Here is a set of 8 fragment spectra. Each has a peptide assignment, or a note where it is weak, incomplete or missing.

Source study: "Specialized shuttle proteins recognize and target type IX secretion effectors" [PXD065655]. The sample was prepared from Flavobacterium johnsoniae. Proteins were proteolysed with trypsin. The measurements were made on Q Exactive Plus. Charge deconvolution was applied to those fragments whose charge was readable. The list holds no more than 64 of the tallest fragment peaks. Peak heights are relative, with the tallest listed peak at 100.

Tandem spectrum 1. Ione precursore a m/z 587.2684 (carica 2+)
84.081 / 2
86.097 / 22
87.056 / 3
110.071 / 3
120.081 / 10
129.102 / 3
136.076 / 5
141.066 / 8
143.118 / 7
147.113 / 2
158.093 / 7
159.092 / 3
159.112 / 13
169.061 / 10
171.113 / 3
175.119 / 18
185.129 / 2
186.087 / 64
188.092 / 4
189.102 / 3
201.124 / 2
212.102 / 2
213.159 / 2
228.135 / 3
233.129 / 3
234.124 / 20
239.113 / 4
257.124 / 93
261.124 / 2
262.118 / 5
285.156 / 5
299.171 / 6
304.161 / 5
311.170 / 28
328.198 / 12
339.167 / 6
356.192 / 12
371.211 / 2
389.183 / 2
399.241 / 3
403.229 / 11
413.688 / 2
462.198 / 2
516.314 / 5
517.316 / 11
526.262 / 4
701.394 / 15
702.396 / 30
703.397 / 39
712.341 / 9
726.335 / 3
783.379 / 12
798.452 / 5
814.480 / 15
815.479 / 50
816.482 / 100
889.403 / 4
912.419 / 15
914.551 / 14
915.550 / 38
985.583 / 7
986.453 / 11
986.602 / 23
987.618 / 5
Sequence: [Carbamidomethyl]-GFEAWTSYR
Match probability: 0.35
Other contenders: none of these (0.65)
Neutral mass: 1172.522 Da
Peak annotations:
84.081 / 2 unassigned
86.097 / 22 unassigned
87.056 / 3 a1
110.071 / 3 unassigned
120.081 / 10 Imm-F
129.102 / 3 unassigned
136.076 / 5 Imm-Y
141.066 / 8 unassigned
143.118 / 7 unassigned
147.113 / 2 unassigned
158.093 / 7 y1-NH3
159.092 / 3 Imm-W
159.112 / 13 unassigned
169.061 / 10 unassigned
171.113 / 3 unassigned
175.119 / 18 y1
185.129 / 2 unassigned
186.087 / 64 unassigned
188.092 / 4 unassigned
189.102 / 3 unassigned
201.124 / 2 unassigned
212.102 / 2 unassigned
213.159 / 2 unassigned
228.135 / 3 unassigned
233.129 / 3 unassigned
234.124 / 20 a2
239.113 / 4 unassigned
257.124 / 93 unassigned
261.124 / 2 unassigned
262.118 / 5 b2
285.156 / 5 unassigned
299.171 / 6 unassigned
304.161 / 5 unassigned
311.170 / 28 unassigned
328.198 / 12 unassigned
339.167 / 6 unassigned
356.192 / 12 unassigned
371.211 / 2 unassigned
389.183 / 2 unassigned
399.241 / 3 unassigned
403.229 / 11 unassigned
413.688 / 2 unassigned
462.198 / 2 b4
516.314 / 5 unassigned
517.316 / 11 unassigned
526.262 / 4 y4
701.394 / 15 unassigned
702.396 / 30 unassigned
703.397 / 39 unassigned
712.341 / 9 y5
726.335 / 3 unassigned
783.379 / 12 y6
798.452 / 5 unassigned
814.480 / 15 unassigned
815.479 / 50 unassigned
816.482 / 100 unassigned
889.403 / 4 unassigned
912.419 / 15 y7
914.551 / 14 unassigned
915.550 / 38 unassigned
985.583 / 7 unassigned
986.453 / 11 unassigned
986.602 / 23 unassigned
987.618 / 5 unassigned

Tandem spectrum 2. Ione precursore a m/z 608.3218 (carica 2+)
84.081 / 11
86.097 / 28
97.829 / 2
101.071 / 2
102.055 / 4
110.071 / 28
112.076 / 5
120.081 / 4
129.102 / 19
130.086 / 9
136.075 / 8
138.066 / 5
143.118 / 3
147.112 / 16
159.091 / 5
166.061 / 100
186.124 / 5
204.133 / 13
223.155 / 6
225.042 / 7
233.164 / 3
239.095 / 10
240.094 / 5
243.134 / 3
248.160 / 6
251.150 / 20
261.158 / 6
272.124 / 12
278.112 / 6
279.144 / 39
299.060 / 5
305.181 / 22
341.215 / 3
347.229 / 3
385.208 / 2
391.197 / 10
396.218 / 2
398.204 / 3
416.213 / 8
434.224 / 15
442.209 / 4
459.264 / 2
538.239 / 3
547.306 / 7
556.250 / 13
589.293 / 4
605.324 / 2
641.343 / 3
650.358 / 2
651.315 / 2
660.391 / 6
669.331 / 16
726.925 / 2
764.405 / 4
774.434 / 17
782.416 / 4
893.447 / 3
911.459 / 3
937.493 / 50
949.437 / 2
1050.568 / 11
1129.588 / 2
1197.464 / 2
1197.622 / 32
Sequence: [Formyl]-HIYNLIETGK
Match probability: 0.90
Modifications: formylation on the N-terminus
Explained intensity: 77%
Neutral mass: 1214.629 Da
Peak annotations:
84.081 / 11 Imm-K-NH3
86.097 / 28 Imm-L/I
97.829 / 2 unassigned
101.071 / 2 unassigned
102.055 / 4 Imm-E
110.071 / 28 Imm-H
112.076 / 5 unassigned
120.081 / 4 unassigned
129.102 / 19 y1-H2O
130.086 / 9 y1-NH3
136.075 / 8 Imm-Y
138.066 / 5 a1
143.118 / 3 unassigned
147.112 / 16 y1
159.091 / 5 unassigned
166.061 / 100 b1
186.124 / 5 y2-H2O
204.133 / 13 y2
223.155 / 6 unassigned
225.042 / 7 unassigned
233.164 / 3 unassigned
239.095 / 10 unassigned
240.094 / 5 unassigned
243.134 / 3 internal-IE
248.160 / 6 unassigned
251.150 / 20 a2
261.158 / 6 unassigned
272.124 / 12 unassigned
278.112 / 6 internal-YN
279.144 / 39 b2
299.060 / 5 unassigned
305.181 / 22 y3
341.215 / 3 internal-NLI
347.229 / 3 unassigned
385.208 / 2 unassigned
391.197 / 10 internal-IYN
396.218 / 2 unassigned
398.204 / 3 unassigned
416.213 / 8 y4-H2O
434.224 / 15 y4
442.209 / 4 b3
459.264 / 2 unassigned
538.239 / 3 b4-H2O
547.306 / 7 y5
556.250 / 13 b4
589.293 / 4 unassigned
605.324 / 2 unassigned
641.343 / 3 a5
650.358 / 2 unassigned
651.315 / 2 unassigned
660.391 / 6 y6
669.331 / 16 b5
726.925 / 2 unassigned
764.405 / 4 b6-H2O
774.434 / 17 y7
782.416 / 4 b6
893.447 / 3 b7-H2O
911.459 / 3 b7
937.493 / 50 y8
949.437 / 2 unassigned
1050.568 / 11 unassigned
1129.588 / 2 unassigned
1197.464 / 2 unassigned
1197.622 / 32 unassigned

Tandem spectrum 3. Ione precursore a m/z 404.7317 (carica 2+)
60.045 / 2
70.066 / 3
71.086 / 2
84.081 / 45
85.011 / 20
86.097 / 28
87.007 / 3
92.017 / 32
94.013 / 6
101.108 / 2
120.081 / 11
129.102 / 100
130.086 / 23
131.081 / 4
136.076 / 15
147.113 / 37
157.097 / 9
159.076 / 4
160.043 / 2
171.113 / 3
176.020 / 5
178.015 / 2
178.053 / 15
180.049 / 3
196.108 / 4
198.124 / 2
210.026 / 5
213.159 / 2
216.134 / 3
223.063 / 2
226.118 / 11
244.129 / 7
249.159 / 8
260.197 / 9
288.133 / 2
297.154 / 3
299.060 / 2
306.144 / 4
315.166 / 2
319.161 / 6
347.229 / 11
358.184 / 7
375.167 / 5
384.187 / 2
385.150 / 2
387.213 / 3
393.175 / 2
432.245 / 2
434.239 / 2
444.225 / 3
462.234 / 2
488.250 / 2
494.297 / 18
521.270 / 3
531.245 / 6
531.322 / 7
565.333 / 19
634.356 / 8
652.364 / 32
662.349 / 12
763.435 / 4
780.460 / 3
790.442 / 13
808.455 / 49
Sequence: [Formyl]-KSAFSIK
Match probability: 0.85
Other contenders: K[Formyl]SAFSIK (0.05)
The doubt is over which residue is modified.
Modifications: formylation on the N-terminus
Explained intensity: 70%
Neutral mass: 807.449 Da
Peak annotations under the best match:
60.045 / 2 Imm-S
70.066 / 3 unassigned
71.086 / 2 unassigned
84.081 / 45 Imm-K-NH3
85.011 / 20 unassigned
86.097 / 28 Imm-L/I
87.007 / 3 unassigned
92.017 / 32 unassigned
94.013 / 6 unassigned
101.108 / 2 Imm-K
120.081 / 11 Imm-F
129.102 / 100 a1
130.086 / 23 y1-NH3
131.081 / 4 internal-SA-CO
136.076 / 15 unassigned
147.113 / 37 y1
157.097 / 9 b1
159.076 / 4 internal-SA
160.043 / 2 unassigned
171.113 / 3 unassigned
176.020 / 5 unassigned
178.015 / 2 unassigned
178.053 / 15 unassigned
180.049 / 3 unassigned
196.108 / 4 unassigned
198.124 / 2 unassigned
210.026 / 5 unassigned
213.159 / 2 unassigned
216.134 / 3 a2
223.063 / 2 unassigned
226.118 / 11 b2-H2O
244.129 / 7 b2
249.159 / 8 unassigned
260.197 / 9 y2
288.133 / 2 internal-SAF-H2O
297.154 / 3 b3-H2O
299.060 / 2 unassigned
306.144 / 4 internal-SAF
315.166 / 2 b3
319.161 / 6 unassigned
347.229 / 11 y3
358.184 / 7 unassigned
375.167 / 5 unassigned
384.187 / 2 unassigned
385.150 / 2 unassigned
387.213 / 3 unassigned
393.175 / 2 internal-SAFS
432.245 / 2 unassigned
434.239 / 2 a4
444.225 / 3 b4-H2O
462.234 / 2 b4
488.250 / 2 unassigned
494.297 / 18 y4
521.270 / 3 unassigned
531.245 / 6 unassigned
531.322 / 7 unassigned
565.333 / 19 y5
634.356 / 8 y6-H2O
652.364 / 32 y6
662.349 / 12 b6
763.435 / 4 unassigned
780.460 / 3 unassigned
790.442 / 13 unassigned
808.455 / 49 parent

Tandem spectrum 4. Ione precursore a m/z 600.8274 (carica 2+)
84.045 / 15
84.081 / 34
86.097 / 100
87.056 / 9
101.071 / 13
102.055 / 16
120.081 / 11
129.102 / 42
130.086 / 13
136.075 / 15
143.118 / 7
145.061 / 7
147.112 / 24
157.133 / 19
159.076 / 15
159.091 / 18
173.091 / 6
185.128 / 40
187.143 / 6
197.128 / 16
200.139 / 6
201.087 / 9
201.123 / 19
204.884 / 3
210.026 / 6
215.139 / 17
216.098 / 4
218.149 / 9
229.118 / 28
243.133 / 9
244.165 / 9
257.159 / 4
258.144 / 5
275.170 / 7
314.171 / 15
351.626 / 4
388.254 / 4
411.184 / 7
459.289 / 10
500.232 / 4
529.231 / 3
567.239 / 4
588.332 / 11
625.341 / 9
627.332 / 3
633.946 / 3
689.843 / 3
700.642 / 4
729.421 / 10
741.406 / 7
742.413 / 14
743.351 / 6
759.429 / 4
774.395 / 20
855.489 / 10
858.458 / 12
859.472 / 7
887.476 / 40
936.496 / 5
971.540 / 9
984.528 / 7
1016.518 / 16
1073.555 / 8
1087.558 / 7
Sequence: LAELE[Carbamidomethyl]EALQK
Match probability: 0.70
Other contenders: none of these (0.30)
Neutral mass: 1199.640 Da
Peak annotations:
84.045 / 15 Imm-E-H2O
84.081 / 34 Imm-K-NH3
86.097 / 100 Imm-L/I
87.056 / 9 unassigned
101.071 / 13 Imm-Q
102.055 / 16 Imm-E
120.081 / 11 unassigned
129.102 / 42 y1-H2O
130.086 / 13 y1-NH3
136.075 / 15 unassigned
143.118 / 7 unassigned
145.061 / 7 unassigned
147.112 / 24 y1
157.133 / 19 a2
159.076 / 15 unassigned
159.091 / 18 unassigned
173.091 / 6 unassigned
185.128 / 40 b2
187.143 / 6 unassigned
197.128 / 16 unassigned
200.139 / 6 unassigned
201.087 / 9 unassigned
201.123 / 19 unassigned
204.884 / 3 unassigned
210.026 / 6 unassigned
215.139 / 17 unassigned
216.098 / 4 unassigned
218.149 / 9 unassigned
229.118 / 28 unassigned
243.133 / 9 unassigned
244.165 / 9 unassigned
257.159 / 4 y2-H2O
258.144 / 5 y2-NH3
275.170 / 7 y2
314.171 / 15 b3
351.626 / 4 unassigned
388.254 / 4 y3
411.184 / 7 unassigned
459.289 / 10 y4
500.232 / 4 internal-AELE[Carbamidomethyl]
529.231 / 3 unassigned
567.239 / 4 unassigned
588.332 / 11 y5
625.341 / 9 unassigned
627.332 / 3 unassigned
633.946 / 3 unassigned
689.843 / 3 unassigned
700.642 / 4 unassigned
729.421 / 10 unassigned
741.406 / 7 unassigned
742.413 / 14 unassigned
743.351 / 6 unassigned
759.429 / 4 unassigned
774.395 / 20 y6
855.489 / 10 unassigned
858.458 / 12 unassigned
859.472 / 7 unassigned
887.476 / 40 y7
936.496 / 5 unassigned
971.540 / 9 unassigned
984.528 / 7 unassigned
1016.518 / 16 y8
1073.555 / 8 unassigned
1087.558 / 7 y9

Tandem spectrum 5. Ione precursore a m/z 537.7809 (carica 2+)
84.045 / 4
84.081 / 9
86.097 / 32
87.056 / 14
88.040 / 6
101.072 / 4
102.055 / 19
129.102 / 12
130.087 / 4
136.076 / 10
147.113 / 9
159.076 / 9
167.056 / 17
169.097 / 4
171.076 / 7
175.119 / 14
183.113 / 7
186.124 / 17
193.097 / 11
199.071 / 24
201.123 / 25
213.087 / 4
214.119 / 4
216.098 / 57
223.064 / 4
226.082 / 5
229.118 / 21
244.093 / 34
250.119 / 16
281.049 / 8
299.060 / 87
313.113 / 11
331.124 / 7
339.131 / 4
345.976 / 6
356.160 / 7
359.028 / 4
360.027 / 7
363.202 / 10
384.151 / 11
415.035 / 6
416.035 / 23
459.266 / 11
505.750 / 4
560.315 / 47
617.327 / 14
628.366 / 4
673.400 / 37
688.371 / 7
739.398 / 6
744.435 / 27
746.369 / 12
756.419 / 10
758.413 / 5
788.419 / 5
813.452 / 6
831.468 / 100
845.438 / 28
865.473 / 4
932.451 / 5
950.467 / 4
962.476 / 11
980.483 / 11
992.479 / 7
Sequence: GE[Carbamidomethyl]SALTNAVR
Match probability: 0.60
Other contenders: [Carbamidomethyl]-GESALTNAVR (0.10); none of these (0.30)
The doubt is over which residue is modified.
Neutral mass: 1073.547 Da
Peak annotations under the best match:
84.045 / 4 unassigned
84.081 / 9 unassigned
86.097 / 32 Imm-L/I
87.056 / 14 Imm-N
88.040 / 6 unassigned
101.072 / 4 unassigned
102.055 / 19 unassigned
129.102 / 12 unassigned
130.087 / 4 unassigned
136.076 / 10 unassigned
147.113 / 9 unassigned
159.076 / 9 internal-SA
167.056 / 17 unassigned
169.097 / 4 unassigned
171.076 / 7 unassigned
175.119 / 14 y1
183.113 / 7 unassigned
186.124 / 17 unassigned
193.097 / 11 unassigned
199.071 / 24 unassigned
201.123 / 25 unassigned
213.087 / 4 unassigned
214.119 / 4 unassigned
216.098 / 57 a2
223.064 / 4 unassigned
226.082 / 5 b2-H2O
229.118 / 21 unassigned
244.093 / 34 b2
250.119 / 16 unassigned
281.049 / 8 unassigned
299.060 / 87 unassigned
313.113 / 11 b3-H2O
331.124 / 7 b3
339.131 / 4 unassigned
345.976 / 6 unassigned
356.160 / 7 unassigned
359.028 / 4 unassigned
360.027 / 7 unassigned
363.202 / 10 unassigned
384.151 / 11 b4-H2O
415.035 / 6 unassigned
416.035 / 23 unassigned
459.266 / 11 y4
505.750 / 4 unassigned
560.315 / 47 y5
617.327 / 14 unassigned
628.366 / 4 unassigned
673.400 / 37 y6
688.371 / 7 unassigned
739.398 / 6 unassigned
744.435 / 27 y7
746.369 / 12 unassigned
756.419 / 10 unassigned
758.413 / 5 unassigned
788.419 / 5 unassigned
813.452 / 6 y8-H2O
831.468 / 100 y8
845.438 / 28 unassigned
865.473 / 4 unassigned
932.451 / 5 unassigned
950.467 / 4 unassigned
962.476 / 11 unassigned
980.483 / 11 unassigned
992.479 / 7 unassigned

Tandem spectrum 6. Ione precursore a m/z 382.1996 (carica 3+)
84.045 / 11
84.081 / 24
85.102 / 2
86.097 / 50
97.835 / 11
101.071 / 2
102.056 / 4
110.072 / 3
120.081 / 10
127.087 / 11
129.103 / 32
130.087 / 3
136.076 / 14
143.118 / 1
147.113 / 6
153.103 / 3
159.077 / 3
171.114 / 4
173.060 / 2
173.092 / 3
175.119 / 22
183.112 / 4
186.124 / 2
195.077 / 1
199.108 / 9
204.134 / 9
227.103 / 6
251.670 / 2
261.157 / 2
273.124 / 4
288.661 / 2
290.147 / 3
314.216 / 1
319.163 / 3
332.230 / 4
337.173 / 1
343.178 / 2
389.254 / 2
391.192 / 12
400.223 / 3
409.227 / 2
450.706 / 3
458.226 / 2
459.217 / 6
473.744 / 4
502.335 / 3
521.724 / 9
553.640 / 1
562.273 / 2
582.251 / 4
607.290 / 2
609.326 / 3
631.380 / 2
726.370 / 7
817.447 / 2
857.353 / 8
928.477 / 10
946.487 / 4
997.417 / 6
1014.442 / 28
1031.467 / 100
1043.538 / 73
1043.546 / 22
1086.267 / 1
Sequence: TPEE[Carbamidomethyl]EGLKGK
Match probability: 0.70
Other contenders: none of these (0.30)
Neutral mass: 1143.577 Da
Peak annotations:
84.045 / 11 Imm-E-H2O
84.081 / 24 Imm-K-NH3
85.102 / 2 unassigned
86.097 / 50 Imm-L/I
97.835 / 11 unassigned
101.071 / 2 unassigned
102.056 / 4 Imm-E
110.072 / 3 unassigned
120.081 / 10 unassigned
127.087 / 11 unassigned
129.103 / 32 y1-H2O
130.087 / 3 y1-NH3
136.076 / 14 unassigned
143.118 / 1 unassigned
147.113 / 6 y1
153.103 / 3 unassigned
159.077 / 3 unassigned
171.114 / 4 a2
173.060 / 2 unassigned
173.092 / 3 unassigned
175.119 / 22 unassigned
183.112 / 4 unassigned
186.124 / 2 y2-H2O
195.077 / 1 unassigned
199.108 / 9 b2
204.134 / 9 y2
227.103 / 6 unassigned
251.670 / 2 y5++
261.157 / 2 unassigned
273.124 / 4 unassigned
288.661 / 2 unassigned
290.147 / 3 unassigned
314.216 / 1 unassigned
319.163 / 3 unassigned
332.230 / 4 y3
337.173 / 1 unassigned
343.178 / 2 unassigned
389.254 / 2 unassigned
391.192 / 12 unassigned
400.223 / 3 y7-H2O++
409.227 / 2 y7++
450.706 / 3 unassigned
458.226 / 2 unassigned
459.217 / 6 unassigned
473.744 / 4 y8++
502.335 / 3 y5
521.724 / 9 unassigned
553.640 / 1 unassigned
562.273 / 2 unassigned
582.251 / 4 unassigned
607.290 / 2 unassigned
609.326 / 3 unassigned
631.380 / 2 y6
726.370 / 7 unassigned
817.447 / 2 y7
857.353 / 8 unassigned
928.477 / 10 y8-H2O
946.487 / 4 y8
997.417 / 6 unassigned
1014.442 / 28 unassigned
1031.467 / 100 unassigned
1043.538 / 73 y9
1043.546 / 22 unassigned
1086.267 / 1 unassigned

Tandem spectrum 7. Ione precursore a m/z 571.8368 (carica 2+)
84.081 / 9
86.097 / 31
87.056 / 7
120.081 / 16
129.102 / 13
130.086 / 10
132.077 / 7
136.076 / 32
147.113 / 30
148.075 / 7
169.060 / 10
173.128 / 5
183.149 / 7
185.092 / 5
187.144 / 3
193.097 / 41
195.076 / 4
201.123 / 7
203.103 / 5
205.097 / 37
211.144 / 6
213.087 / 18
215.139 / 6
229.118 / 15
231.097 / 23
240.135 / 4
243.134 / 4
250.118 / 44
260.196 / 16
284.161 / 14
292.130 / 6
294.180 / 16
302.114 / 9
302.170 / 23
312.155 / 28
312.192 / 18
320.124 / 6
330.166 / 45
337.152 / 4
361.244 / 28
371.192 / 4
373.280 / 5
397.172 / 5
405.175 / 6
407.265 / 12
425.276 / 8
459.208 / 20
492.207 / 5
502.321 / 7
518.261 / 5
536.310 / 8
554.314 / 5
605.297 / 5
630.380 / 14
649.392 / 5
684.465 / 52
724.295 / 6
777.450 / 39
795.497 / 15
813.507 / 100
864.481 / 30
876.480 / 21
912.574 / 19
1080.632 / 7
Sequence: [Formyl]-TTVELPITIK
Match probability: 0.80
Other contenders: none of these (0.20)
Neutral mass: 1141.659 Da
Peak annotations:
84.081 / 9 Imm-K-NH3
86.097 / 31 Imm-L/I
87.056 / 7 unassigned
120.081 / 16 unassigned
129.102 / 13 y1-H2O
130.086 / 10 y1-NH3
132.077 / 7 unassigned
136.076 / 32 unassigned
147.113 / 30 y1
148.075 / 7 unassigned
169.060 / 10 unassigned
173.128 / 5 internal-TV-CO
183.149 / 7 internal-LP-CO
185.092 / 5 unassigned
187.144 / 3 internal-IT-CO
193.097 / 41 unassigned
195.076 / 4 unassigned
201.123 / 7 internal-TV
203.103 / 5 a2
205.097 / 37 unassigned
211.144 / 6 internal-LP
213.087 / 18 b2-H2O
215.139 / 6 internal-IT
229.118 / 15 internal-VE
231.097 / 23 b2
240.135 / 4 unassigned
243.134 / 4 internal-EL
250.118 / 44 unassigned
260.196 / 16 y2
284.161 / 14 unassigned
292.130 / 6 unassigned
294.180 / 16 internal-PIT-H2O
302.114 / 9 unassigned
302.170 / 23 a3
312.155 / 28 b3-H2O
312.192 / 18 internal-PIT
320.124 / 6 unassigned
330.166 / 45 b3
337.152 / 4 unassigned
361.244 / 28 y3
371.192 / 4 unassigned
373.280 / 5 unassigned
397.172 / 5 unassigned
405.175 / 6 unassigned
407.265 / 12 unassigned
425.276 / 8 internal-LPIT
459.208 / 20 b4
492.207 / 5 unassigned
502.321 / 7 unassigned
518.261 / 5 unassigned
536.310 / 8 unassigned
554.314 / 5 unassigned
605.297 / 5 unassigned
630.380 / 14 unassigned
649.392 / 5 unassigned
684.465 / 52 y6
724.295 / 6 unassigned
777.450 / 39 unassigned
795.497 / 15 y7-H2O
813.507 / 100 y7
864.481 / 30 unassigned
876.480 / 21 unassigned
912.574 / 19 y8
1080.632 / 7 unassigned

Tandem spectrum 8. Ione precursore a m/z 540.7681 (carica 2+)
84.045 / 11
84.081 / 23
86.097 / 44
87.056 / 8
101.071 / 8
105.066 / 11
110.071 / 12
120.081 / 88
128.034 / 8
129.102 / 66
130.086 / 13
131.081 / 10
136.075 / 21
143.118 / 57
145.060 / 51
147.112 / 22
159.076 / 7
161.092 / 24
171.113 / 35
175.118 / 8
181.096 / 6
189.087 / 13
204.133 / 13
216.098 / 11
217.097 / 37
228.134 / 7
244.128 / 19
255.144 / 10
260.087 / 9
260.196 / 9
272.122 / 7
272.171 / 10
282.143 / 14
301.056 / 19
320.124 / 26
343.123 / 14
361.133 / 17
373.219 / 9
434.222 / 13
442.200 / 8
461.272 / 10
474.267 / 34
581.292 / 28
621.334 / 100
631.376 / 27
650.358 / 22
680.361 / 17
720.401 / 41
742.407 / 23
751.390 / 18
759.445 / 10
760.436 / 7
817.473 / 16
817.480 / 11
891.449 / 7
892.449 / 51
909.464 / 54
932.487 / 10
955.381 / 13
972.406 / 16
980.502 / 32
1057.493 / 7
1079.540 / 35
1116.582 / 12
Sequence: TSD[Carbamidomethyl]VFTTPR
Match probability: 0.75
Other contenders: none of these (0.25)
Neutral mass: 1079.522 Da
Peak annotations:
84.045 / 11 unassigned
84.081 / 23 unassigned
86.097 / 44 unassigned
87.056 / 8 unassigned
101.071 / 8 unassigned
105.066 / 11 unassigned
110.071 / 12 unassigned
120.081 / 88 Imm-F
128.034 / 8 unassigned
129.102 / 66 unassigned
130.086 / 13 unassigned
131.081 / 10 unassigned
136.075 / 21 unassigned
143.118 / 57 unassigned
145.060 / 51 unassigned
147.112 / 22 unassigned
159.076 / 7 unassigned
161.092 / 24 a2
171.113 / 35 unassigned
175.118 / 8 y1
181.096 / 6 unassigned
189.087 / 13 b2
204.133 / 13 unassigned
216.098 / 11 unassigned
217.097 / 37 unassigned
228.134 / 7 unassigned
244.128 / 19 unassigned
255.144 / 10 y2-NH3
260.087 / 9 unassigned
260.196 / 9 unassigned
272.122 / 7 unassigned
272.171 / 10 y2
282.143 / 14 unassigned
301.056 / 19 unassigned
320.124 / 26 unassigned
343.123 / 14 b3-H2O
361.133 / 17 b3
373.219 / 9 y3
434.222 / 13 unassigned
442.200 / 8 unassigned
461.272 / 10 unassigned
474.267 / 34 y4
581.292 / 28 unassigned
621.334 / 100 y5
631.376 / 27 unassigned
650.358 / 22 unassigned
680.361 / 17 unassigned
720.401 / 41 y6
742.407 / 23 unassigned
751.390 / 18 unassigned
759.445 / 10 unassigned
760.436 / 7 unassigned
817.473 / 16 unassigned
817.480 / 11 unassigned
891.449 / 7 unassigned
892.449 / 51 y7
909.464 / 54 unassigned
932.487 / 10 unassigned
955.381 / 13 unassigned
972.406 / 16 unassigned
980.502 / 32 unassigned
1057.493 / 7 unassigned
1079.540 / 35 unassigned
1116.582 / 12 unassigned